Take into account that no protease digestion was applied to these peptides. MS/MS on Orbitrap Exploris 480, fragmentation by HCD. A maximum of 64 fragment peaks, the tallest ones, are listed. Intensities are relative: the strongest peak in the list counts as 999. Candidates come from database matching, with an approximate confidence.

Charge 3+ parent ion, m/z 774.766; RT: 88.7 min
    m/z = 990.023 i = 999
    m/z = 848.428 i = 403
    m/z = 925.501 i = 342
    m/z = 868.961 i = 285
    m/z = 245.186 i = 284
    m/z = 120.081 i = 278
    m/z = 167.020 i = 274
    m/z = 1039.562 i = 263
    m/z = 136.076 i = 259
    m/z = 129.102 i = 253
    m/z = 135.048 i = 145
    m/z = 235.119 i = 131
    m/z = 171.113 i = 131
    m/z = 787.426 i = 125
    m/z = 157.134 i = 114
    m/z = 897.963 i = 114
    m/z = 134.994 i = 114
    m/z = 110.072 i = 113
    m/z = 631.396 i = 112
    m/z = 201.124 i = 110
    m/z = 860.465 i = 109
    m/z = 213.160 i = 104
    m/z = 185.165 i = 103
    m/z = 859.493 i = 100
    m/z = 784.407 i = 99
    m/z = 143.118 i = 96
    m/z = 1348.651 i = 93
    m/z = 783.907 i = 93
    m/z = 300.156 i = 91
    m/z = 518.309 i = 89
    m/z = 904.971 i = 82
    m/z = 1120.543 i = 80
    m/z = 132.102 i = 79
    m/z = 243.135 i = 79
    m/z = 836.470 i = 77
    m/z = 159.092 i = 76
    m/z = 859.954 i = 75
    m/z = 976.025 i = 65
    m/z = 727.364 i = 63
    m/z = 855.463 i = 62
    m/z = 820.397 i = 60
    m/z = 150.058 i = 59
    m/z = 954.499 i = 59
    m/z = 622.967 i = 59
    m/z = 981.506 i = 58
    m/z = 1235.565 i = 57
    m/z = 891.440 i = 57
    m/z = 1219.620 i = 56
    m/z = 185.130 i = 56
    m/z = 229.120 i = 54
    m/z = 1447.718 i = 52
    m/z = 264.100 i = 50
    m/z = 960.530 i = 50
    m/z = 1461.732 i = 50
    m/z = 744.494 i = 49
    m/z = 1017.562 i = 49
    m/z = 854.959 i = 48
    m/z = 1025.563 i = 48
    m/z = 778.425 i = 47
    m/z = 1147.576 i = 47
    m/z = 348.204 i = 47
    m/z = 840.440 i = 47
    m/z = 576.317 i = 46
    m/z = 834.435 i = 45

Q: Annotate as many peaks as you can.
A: y1 = 132.102 | y2 = 245.186 | y7 = 836.470 | b2 = 171.113 | b5 = 518.309 | b6 = 631.396 | b16^2 = 787.426 | b17^2 = 868.961 | b18^2 = 925.501 | b19^2 = 990.023 | b20^2 = 1039.562 | b16-18^2 = 778.425 | b17-18^2 = 859.954 | b19-17^2 = 981.506 | a2 = 143.118 | int VL-28 = 185.165 | int LD-28 = 201.124 | int VL = 213.160 | int LD = 229.120 | int PH = 235.119 | int LE = 243.135 | int LPH = 348.204 | int PHILD = 576.317 | immonium H = 110.072 | immonium Y = 136.076

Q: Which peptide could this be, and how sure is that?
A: AVLPHILDTGAAGRNSYLEVLL (99%)

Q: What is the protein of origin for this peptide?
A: Protein disulfide-isomerase A6 (PDIA6, Q15084, Homo sapiens), residues 300 to 321.

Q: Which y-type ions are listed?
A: y1, y2 and y7.

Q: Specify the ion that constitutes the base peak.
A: The peak at m/z 990.023 is the ion b19^2, which here means the first 19 residues (AVLPHILDTGAAGRNSYLE), charge 2+.